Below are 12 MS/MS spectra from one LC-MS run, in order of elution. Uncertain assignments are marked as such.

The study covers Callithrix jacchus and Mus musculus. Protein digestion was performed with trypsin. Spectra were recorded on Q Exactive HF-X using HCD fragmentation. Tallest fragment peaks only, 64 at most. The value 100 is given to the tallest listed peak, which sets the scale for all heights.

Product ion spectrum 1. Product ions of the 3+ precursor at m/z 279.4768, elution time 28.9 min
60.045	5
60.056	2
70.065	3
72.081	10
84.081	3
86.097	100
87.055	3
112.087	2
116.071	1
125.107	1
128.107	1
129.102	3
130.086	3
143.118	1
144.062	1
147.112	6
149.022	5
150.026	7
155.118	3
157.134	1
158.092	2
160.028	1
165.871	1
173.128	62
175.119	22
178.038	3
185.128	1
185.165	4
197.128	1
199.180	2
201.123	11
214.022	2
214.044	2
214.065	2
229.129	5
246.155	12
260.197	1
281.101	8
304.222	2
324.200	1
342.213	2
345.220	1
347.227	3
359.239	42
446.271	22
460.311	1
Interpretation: no confident match
Precursor neutral mass: 835.409 Da

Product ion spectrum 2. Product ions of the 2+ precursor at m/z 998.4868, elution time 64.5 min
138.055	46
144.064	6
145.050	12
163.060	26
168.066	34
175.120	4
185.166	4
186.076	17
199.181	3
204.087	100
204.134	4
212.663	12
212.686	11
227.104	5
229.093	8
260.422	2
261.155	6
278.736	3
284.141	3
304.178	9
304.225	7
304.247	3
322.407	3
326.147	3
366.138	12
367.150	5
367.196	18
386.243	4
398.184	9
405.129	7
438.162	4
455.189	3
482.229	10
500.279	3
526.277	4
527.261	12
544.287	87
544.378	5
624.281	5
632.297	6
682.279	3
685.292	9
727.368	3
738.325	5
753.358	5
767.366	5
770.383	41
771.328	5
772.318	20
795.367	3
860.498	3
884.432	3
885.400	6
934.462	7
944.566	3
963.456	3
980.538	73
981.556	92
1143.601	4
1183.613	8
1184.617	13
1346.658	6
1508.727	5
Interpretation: no reliable match
Precursor neutral mass: 1994.959 Da

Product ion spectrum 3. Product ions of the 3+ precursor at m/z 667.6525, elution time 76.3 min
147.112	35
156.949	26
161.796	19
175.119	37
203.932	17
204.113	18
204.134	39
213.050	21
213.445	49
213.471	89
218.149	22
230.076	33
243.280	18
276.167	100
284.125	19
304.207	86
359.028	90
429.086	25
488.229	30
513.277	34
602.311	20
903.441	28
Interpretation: unidentified
Precursor neutral mass: 1999.936 Da

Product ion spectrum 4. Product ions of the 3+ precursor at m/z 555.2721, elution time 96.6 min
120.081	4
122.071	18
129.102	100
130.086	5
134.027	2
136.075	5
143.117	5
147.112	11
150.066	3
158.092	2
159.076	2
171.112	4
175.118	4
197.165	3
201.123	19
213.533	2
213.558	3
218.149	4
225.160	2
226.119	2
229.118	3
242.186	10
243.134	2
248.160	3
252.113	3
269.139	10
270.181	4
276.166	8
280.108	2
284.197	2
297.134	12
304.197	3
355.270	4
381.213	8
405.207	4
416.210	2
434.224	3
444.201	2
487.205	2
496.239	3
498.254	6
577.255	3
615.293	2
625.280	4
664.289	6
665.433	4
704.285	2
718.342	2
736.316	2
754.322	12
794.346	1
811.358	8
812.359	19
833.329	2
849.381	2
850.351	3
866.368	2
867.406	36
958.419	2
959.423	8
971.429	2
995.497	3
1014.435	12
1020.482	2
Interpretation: none found
Precursor neutral mass: 1662.794 Da

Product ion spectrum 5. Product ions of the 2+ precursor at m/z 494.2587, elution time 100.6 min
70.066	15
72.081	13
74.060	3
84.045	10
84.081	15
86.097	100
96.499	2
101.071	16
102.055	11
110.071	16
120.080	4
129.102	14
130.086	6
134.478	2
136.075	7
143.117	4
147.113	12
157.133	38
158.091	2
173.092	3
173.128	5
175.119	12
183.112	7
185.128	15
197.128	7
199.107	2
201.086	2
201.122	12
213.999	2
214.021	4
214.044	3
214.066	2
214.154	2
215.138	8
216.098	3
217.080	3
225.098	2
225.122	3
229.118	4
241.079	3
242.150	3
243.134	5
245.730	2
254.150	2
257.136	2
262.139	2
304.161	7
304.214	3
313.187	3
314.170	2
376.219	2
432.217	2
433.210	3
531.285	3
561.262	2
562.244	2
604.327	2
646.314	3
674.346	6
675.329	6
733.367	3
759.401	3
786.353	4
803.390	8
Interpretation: no reliable match
Precursor neutral mass: 986.503 Da

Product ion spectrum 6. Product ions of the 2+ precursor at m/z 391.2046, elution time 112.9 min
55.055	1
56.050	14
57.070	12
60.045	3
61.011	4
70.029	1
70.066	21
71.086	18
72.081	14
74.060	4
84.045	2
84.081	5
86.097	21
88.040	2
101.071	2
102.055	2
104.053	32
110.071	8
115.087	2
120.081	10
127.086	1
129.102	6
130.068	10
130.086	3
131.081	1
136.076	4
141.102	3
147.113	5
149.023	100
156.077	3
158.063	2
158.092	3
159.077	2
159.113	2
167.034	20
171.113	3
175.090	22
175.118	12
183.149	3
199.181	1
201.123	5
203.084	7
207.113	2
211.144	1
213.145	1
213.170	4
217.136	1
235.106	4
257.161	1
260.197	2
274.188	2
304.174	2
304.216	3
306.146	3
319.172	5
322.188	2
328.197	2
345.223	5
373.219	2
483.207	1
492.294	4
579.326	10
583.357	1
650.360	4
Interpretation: MASFAVR, probability 0.95
Modifications: none
Molecular formula: C34H56N10O9S
Monoisotopic mass: 780.3952 Da
Precursor mass error: -0.8 ppm
Bonds covered: 6 of 6
Precursor neutral mass: 780.395 Da
Order not fixed by the main ion series: none
Ion assignments:
S immonium: 60.045
V immonium: 72.081
M immonium: 104.053
F immonium: 120.081
y1-NH3: 158.092
a2: 175.090
y1: 175.118
b2: 203.084
y2-NH3: 257.161
y2: 274.188
ASF internal: 306.146
y3-NH3: 328.197
y3: 345.223
y4: 492.294
y5: 579.326
y6: 650.360

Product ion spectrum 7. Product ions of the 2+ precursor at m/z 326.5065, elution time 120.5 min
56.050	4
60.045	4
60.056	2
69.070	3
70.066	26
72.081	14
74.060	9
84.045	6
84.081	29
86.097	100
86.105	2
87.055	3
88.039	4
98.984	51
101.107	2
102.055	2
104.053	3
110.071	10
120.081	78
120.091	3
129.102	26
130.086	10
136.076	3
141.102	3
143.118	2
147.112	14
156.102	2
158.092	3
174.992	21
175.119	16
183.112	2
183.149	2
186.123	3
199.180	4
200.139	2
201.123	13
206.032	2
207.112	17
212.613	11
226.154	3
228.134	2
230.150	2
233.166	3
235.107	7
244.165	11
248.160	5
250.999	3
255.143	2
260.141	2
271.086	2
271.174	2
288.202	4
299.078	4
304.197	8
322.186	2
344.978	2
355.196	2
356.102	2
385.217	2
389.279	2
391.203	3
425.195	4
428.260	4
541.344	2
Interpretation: unassigned
Precursor neutral mass: 650.998 Da

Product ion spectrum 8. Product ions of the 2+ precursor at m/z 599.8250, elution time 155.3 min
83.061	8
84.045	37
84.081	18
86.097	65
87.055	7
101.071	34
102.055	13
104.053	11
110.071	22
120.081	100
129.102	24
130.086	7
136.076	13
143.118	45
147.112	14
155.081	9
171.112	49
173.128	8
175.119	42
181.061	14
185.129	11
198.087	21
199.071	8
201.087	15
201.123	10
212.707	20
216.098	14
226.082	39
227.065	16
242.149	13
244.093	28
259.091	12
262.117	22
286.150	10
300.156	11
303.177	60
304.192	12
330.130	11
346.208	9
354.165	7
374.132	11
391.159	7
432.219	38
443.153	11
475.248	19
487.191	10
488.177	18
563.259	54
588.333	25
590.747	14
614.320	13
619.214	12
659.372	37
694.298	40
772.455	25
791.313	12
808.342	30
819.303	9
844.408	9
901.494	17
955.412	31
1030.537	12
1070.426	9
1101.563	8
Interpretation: LAGLTEPEAAAR, probability 0.50
Precursor neutral mass: 1197.635 Da
Ion assignments:
E-H2O immonium: 84.045
L/I immonium: 86.097
E immonium: 102.055
y1: 175.119
b2: 185.129
b3: 242.149
y6: 614.320
y8: 844.408
Likely also present: QDFNMMEQR, charge 2, m/z 599.75; its peaks: b2 244.093, y2 303.177, b3 391.159, y3 432.219, y4 563.259, y5 694.298, y6 808.342, y7 955.412

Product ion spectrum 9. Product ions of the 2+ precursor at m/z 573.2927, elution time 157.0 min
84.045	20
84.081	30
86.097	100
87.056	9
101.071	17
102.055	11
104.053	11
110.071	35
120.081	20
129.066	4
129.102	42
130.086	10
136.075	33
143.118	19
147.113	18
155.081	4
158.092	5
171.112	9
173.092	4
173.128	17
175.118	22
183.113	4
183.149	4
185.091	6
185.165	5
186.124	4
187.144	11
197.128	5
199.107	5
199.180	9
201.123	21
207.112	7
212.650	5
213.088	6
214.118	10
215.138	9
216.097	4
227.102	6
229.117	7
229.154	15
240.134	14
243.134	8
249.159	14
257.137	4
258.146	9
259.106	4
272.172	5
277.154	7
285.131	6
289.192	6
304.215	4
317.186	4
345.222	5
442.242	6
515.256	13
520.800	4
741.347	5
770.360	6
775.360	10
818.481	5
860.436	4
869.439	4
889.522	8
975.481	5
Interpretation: no confident match
Precursor neutral mass: 1144.571 Da

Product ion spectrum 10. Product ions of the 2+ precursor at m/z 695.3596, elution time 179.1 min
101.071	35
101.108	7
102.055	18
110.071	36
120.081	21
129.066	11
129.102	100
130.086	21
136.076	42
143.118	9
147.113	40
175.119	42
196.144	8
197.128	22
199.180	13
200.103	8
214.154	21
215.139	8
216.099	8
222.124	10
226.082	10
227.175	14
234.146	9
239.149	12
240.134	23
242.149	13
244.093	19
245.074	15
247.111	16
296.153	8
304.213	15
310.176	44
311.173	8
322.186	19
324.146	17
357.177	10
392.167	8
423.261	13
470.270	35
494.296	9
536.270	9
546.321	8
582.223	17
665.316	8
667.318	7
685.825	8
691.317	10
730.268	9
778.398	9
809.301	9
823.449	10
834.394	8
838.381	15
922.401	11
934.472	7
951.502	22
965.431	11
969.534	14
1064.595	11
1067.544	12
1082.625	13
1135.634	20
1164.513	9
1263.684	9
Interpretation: none found
Precursor neutral mass: 1388.705 Da

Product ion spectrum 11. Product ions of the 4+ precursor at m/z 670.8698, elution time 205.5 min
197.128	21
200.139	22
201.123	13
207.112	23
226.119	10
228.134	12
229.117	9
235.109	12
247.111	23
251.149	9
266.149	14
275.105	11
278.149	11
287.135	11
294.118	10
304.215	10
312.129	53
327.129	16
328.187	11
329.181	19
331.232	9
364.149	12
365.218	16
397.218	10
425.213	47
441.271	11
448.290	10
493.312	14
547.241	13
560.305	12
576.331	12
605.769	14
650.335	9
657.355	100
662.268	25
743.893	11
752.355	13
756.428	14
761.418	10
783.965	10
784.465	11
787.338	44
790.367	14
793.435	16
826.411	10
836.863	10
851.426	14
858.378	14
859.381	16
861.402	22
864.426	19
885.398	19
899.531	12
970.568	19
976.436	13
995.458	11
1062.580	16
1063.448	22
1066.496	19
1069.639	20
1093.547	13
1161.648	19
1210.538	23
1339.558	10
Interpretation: TANLDEEVNKGDILVVATGRPELVK, probability 0.60
Precursor neutral mass: 2679.450 Da
Ion assignments:
b3: 287.135
y15++: 783.965
y15++ isotope: 784.465
y8: 899.531
y9: 970.568
y10: 1069.639

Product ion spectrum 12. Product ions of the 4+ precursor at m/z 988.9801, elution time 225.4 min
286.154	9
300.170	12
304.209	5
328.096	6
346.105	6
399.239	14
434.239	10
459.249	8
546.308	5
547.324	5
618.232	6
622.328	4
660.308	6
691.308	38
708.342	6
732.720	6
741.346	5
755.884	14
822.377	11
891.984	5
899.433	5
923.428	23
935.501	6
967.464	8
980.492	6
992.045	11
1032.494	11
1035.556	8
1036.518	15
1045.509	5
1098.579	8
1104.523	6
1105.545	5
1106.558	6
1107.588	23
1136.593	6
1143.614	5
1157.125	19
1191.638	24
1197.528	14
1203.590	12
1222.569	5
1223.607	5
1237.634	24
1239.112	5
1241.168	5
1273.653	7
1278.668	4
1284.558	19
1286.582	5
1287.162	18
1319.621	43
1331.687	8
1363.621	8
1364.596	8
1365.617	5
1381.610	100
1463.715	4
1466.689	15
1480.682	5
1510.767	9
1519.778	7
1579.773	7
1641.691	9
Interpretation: no confident match
Precursor neutral mass: 3951.891 Da